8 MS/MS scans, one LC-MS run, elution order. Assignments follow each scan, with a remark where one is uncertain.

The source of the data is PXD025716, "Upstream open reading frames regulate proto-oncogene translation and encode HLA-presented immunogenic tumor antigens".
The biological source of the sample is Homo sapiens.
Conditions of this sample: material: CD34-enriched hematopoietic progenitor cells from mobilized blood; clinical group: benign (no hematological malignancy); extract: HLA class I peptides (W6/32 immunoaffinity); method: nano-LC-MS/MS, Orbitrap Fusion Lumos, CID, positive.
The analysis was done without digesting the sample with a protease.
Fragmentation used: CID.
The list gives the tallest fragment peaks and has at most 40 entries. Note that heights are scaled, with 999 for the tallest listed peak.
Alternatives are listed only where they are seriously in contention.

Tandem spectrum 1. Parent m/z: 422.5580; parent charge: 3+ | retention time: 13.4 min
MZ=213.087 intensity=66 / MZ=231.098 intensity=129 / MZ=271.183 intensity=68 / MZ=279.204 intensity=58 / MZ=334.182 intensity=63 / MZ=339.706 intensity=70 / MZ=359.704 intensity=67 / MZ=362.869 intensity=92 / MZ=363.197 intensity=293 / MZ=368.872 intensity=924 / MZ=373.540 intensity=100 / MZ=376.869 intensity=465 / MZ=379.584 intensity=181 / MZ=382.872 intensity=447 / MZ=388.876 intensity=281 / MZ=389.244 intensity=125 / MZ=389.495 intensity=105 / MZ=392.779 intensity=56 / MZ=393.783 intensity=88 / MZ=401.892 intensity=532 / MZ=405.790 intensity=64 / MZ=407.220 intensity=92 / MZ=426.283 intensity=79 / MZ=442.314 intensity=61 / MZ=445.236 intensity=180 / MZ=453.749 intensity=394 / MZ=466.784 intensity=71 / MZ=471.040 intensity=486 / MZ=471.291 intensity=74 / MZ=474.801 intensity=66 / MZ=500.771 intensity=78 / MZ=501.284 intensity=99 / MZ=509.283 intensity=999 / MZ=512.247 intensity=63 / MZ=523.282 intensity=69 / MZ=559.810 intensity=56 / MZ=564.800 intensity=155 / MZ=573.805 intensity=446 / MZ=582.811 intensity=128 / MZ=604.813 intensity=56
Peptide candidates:
#1 RRYLENGKET, probability 85%
#2 another sequence or form, probability 15%
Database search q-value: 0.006
Precursor neutral mass: 1264.652 Da
Fragment annotation:
231.098,y2-H2O
359.704,b5(2+)
445.236,b7(2+)
500.771,b8-NH3(2+)
509.283,b8(2+)
564.800,b9-H2O(2+)
573.805,b9(2+)

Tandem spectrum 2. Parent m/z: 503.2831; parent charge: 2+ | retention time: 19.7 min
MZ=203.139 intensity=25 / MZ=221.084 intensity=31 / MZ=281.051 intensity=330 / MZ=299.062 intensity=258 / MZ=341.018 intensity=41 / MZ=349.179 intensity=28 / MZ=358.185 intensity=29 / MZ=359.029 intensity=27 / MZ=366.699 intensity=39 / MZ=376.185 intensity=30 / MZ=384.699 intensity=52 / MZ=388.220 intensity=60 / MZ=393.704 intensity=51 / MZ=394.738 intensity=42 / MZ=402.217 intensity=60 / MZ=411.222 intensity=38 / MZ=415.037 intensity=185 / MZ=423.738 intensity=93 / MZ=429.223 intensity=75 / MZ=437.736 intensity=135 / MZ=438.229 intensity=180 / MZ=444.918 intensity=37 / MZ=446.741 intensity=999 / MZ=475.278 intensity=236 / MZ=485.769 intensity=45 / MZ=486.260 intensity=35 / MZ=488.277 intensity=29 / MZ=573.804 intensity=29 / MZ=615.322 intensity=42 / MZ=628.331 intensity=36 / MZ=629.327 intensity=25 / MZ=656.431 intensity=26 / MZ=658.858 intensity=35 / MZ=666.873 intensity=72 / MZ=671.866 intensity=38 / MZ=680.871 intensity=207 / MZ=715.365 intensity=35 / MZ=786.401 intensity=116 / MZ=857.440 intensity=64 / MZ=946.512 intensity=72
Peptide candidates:
#1 RRFGQSAAL, probability 85%
#2 another sequence or form, probability 15%
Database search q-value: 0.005
Precursor neutral mass: 1004.552 Da
Fragment annotation:
203.139,y2
358.185,b6-NH3(2+)
366.699,b6(2+)
393.704,b7-NH3(2+)
402.217,b7(2+)
429.223,b8-NH3(2+)
437.736,b8(2+)
628.331,b5-NH3
715.365,b6-NH3
786.401,b7-NH3
857.440,b8-NH3

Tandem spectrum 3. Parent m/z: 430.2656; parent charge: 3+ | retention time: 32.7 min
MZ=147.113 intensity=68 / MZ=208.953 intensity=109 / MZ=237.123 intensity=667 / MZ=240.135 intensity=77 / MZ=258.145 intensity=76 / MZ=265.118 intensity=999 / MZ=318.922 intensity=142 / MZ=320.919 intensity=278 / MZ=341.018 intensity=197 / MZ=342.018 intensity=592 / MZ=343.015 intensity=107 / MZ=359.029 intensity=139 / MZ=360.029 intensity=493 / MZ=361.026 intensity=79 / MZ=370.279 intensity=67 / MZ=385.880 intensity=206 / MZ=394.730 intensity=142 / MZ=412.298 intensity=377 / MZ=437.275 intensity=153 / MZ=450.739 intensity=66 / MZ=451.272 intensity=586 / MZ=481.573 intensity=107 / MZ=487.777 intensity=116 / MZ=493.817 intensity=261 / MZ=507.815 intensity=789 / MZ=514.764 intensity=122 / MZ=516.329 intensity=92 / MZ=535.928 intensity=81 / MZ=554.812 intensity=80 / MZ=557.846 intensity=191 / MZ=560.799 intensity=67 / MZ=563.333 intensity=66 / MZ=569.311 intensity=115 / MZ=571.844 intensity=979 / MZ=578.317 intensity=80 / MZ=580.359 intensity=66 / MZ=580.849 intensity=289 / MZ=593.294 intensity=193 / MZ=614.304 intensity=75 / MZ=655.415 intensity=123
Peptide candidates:
#1 RRFLSQLIQK, probability 80%
#2 another sequence or form, probability 20%
Precursor neutral mass: 1287.775 Da
Fragment annotation:
147.113,y1
258.145,y2-NH3
394.730,b6(2+)
451.272,b7(2+)
507.815,b8(2+)
557.846,y9-H2O(2+)
563.333,b9-NH3(2+)
571.844,b9(2+)

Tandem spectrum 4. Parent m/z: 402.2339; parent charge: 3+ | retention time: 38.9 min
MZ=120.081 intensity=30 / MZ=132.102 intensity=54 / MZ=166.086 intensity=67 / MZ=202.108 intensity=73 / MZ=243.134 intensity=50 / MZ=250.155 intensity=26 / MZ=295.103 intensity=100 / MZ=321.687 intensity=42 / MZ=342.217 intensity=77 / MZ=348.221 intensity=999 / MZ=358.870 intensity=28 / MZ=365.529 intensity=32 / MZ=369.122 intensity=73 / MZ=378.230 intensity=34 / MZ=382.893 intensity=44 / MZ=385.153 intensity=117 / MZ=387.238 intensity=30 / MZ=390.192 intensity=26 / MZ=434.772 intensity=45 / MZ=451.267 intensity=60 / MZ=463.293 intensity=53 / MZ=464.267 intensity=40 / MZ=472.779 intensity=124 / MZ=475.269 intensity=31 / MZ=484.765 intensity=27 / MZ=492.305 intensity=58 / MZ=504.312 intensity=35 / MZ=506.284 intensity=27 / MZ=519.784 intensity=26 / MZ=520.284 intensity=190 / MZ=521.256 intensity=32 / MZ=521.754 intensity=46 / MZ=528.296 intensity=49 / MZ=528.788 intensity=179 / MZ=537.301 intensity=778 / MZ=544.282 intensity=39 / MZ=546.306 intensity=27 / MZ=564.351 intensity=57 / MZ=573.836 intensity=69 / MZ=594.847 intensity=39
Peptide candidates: none found
Precursor neutral mass: 1203.680 Da

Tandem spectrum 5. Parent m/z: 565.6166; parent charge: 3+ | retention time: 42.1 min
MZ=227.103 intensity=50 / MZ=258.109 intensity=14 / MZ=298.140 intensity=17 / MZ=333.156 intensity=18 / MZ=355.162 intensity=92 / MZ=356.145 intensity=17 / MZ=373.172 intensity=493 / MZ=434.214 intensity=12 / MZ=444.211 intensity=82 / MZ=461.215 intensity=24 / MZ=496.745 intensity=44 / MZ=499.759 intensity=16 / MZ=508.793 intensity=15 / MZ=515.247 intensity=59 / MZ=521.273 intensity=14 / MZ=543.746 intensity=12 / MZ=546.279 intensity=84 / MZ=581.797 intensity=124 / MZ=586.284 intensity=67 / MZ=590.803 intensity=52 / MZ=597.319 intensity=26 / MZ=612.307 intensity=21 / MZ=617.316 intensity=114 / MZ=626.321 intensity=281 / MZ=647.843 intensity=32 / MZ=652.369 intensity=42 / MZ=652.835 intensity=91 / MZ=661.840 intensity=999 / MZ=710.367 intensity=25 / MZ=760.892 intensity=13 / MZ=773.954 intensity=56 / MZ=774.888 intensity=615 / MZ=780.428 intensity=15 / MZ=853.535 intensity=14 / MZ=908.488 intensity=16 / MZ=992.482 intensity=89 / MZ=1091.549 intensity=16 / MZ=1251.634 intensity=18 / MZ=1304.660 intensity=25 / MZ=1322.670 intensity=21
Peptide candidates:
#1 EPLQARADEVAAAPEQ, probability 90%
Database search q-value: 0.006
Precursor neutral mass: 1693.828 Da
Fragment annotation:
227.103,b2
258.109,y2-H2O
298.140,int(APE)
355.162,y3-H2O
356.145,y3-NH3
373.172,y3
444.211,y4
496.745,b9-H2O(2+)
515.247,y5
521.273,b5-H2O
546.279,b10-H2O(2+)
581.797,b11-H2O(2+)
586.284,y6
590.803,b11(2+)
617.316,b12-H2O(2+)
626.321,b12(2+)
652.835,b13-H2O(2+)
661.840,b13(2+)
710.367,b14(2+)
774.888,b15(2+)
992.482,b9-H2O
1091.549,b10-H2O
1251.634,b12
1304.660,b13-H2O
1322.670,b13

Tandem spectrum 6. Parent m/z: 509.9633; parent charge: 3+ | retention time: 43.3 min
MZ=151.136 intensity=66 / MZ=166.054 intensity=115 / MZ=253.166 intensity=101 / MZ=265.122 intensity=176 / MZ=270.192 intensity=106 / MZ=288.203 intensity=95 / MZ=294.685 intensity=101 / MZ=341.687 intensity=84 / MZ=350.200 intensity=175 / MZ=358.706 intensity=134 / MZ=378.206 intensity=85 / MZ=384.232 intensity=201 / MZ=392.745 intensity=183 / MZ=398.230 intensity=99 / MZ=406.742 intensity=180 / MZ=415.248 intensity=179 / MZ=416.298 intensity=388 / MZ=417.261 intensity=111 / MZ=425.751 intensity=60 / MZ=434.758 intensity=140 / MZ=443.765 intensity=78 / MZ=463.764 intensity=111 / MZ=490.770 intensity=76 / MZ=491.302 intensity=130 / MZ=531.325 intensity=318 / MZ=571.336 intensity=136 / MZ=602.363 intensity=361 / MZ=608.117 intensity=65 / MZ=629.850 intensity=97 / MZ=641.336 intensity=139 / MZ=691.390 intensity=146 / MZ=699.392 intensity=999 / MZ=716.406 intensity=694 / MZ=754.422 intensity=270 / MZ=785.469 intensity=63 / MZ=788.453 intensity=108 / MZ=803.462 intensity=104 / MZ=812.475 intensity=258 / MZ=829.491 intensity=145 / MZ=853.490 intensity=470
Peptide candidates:
#1 LRFPGQLNADLRK, probability 99%
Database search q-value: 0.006
Precursor neutral mass: 1526.868 Da
Fragment annotation:
253.166,b2-NH3
270.192,b2
341.687,b6-NH3(2+)
350.200,b6(2+)
358.706,y6(2+)
398.230,b7-NH3(2+)
406.742,b7(2+)
415.248,y7(2+)
416.298,y3
417.261,b3
463.764,b8(2+)
490.770,b9-NH3(2+)
531.325,y4
571.336,b5
602.363,y5
629.850,y11(2+)
691.390,b12(2+)
699.392,b6
716.406,y6
812.475,b7
829.491,y7

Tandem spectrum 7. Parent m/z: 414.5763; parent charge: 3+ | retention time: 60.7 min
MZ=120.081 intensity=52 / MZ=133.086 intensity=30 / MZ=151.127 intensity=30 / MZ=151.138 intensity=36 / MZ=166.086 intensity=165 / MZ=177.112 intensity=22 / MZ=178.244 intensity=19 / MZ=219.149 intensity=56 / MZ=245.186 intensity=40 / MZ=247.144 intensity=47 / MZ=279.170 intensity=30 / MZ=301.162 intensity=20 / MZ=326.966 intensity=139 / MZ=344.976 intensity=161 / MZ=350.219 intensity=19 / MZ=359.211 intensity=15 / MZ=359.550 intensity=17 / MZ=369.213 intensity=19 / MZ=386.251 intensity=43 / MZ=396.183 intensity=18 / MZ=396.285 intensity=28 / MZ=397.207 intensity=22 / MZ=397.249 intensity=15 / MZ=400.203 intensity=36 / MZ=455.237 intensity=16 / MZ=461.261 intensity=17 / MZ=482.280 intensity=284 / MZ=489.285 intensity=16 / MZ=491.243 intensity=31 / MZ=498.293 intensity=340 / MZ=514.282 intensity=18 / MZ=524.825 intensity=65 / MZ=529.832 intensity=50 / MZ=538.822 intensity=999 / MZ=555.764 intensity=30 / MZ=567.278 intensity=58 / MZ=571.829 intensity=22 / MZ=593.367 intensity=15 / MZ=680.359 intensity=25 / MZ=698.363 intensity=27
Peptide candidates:
#1 VFPRLHNVLF, probability 90%
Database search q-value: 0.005
Precursor neutral mass: 1240.707 Da
Fragment annotation:
120.081,imm F
166.086,y1
219.149,a2
247.144,b2
279.170,y2
482.280,b8(2+)
498.293,y8(2+)
538.822,b9(2+)
571.829,y9(2+)

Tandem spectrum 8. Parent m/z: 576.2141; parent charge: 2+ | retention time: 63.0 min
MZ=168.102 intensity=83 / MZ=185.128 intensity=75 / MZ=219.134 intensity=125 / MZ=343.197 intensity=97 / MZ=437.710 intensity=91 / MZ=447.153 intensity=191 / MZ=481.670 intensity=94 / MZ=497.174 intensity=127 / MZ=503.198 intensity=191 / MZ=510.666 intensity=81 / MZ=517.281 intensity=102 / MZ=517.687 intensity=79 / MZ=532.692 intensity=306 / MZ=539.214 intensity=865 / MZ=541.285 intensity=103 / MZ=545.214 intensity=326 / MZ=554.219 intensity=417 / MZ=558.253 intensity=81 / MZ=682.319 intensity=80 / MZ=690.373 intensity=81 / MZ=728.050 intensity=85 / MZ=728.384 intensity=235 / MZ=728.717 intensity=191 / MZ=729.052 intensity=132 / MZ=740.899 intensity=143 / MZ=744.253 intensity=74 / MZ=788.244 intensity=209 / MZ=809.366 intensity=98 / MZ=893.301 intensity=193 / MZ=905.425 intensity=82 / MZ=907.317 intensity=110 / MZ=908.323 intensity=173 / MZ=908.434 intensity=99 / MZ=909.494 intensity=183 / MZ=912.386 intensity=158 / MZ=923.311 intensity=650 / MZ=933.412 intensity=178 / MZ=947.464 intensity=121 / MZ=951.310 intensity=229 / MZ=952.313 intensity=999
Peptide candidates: unidentified
Precursor neutral mass: 1150.414 Da